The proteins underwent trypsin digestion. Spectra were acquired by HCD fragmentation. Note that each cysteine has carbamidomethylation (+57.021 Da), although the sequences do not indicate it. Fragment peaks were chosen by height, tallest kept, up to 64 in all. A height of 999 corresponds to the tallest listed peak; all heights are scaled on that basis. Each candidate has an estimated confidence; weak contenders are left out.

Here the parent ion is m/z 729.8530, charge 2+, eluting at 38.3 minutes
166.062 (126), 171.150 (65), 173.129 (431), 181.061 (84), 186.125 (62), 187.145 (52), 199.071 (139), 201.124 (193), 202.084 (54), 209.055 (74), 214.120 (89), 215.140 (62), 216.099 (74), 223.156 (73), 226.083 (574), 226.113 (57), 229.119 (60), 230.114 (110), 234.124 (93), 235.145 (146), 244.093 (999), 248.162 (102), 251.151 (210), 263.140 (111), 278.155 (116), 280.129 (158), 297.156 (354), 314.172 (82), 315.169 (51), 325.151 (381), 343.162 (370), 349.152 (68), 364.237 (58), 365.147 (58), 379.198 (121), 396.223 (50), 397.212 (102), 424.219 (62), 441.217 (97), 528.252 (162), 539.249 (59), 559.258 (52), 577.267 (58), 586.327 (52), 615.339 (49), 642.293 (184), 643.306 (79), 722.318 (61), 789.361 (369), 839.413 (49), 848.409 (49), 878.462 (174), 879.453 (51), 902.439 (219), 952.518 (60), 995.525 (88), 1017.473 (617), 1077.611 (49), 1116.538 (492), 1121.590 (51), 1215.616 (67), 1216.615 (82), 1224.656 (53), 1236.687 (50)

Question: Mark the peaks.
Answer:
m/z 244.093: b2
m/z 1017.473: y8
m/z 226.083: b2-H2O
m/z 1116.538: y9
m/z 325.151: b3-H2O
m/z 343.162: b3
m/z 789.361: y6
m/z 902.439: y7
m/z 201.124: internal-DI-CO
m/z 642.293: y5
m/z 528.252: y4
m/z 278.155: y2
m/z 441.217: y3
m/z 214.120: internal-NV
m/z 1216.615: y10 M+1
m/z 314.172: internal-VVD
m/z 216.099: a2
m/z 349.152: internal-FNS
m/z 1215.616: y10
m/z 186.125: internal-NV-CO
m/z 424.219: b4-H2O
m/z 229.119: internal-DI
m/z 539.249: b5-H2O
m/z 365.147: internal-NSY
m/z 202.084: internal-NS
m/z 315.169: a3

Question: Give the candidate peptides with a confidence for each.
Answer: ENVVDIFNSYMK
Certainty: very strong, 99%